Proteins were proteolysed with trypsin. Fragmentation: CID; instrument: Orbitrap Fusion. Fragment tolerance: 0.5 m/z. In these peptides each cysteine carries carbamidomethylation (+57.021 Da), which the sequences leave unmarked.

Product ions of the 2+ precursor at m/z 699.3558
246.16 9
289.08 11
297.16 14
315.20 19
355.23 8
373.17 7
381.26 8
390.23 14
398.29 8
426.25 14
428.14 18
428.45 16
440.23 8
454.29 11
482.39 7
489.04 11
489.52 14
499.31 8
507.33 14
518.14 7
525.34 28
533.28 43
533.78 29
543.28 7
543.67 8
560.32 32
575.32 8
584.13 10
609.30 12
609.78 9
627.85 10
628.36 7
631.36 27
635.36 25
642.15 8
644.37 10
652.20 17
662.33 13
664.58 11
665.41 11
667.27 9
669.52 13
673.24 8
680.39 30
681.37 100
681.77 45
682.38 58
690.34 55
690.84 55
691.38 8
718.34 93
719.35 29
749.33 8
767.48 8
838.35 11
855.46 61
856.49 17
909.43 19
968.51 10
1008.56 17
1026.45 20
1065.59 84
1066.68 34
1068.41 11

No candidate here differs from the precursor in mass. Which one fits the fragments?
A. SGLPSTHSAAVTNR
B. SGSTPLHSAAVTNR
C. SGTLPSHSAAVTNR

Answer: B (SGSTPLHSAAVTNR).

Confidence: firm
What each peak is:
- y2, 289.08
- b4-H2O, 315.20
- y3-NH3, 373.17
- y3, 390.23
- y8²⁺, 428.45
- b6-H2O, 525.34
- y10²⁺, 533.28
- y5, 560.32
- y6, 631.36
- b7-H2O, 662.33
- b7, 680.39
- precursor-H2O²⁺, 690.34
- y7, 718.34
- y7 isotope, 719.35
- b8-H2O, 749.33
- b8, 767.48
- b9, 838.35
- y8, 855.46
- y8 isotope, 856.49
- b10, 909.43
- y9, 968.51
- b11, 1008.56
- y10, 1065.59
- y10 isotope, 1066.68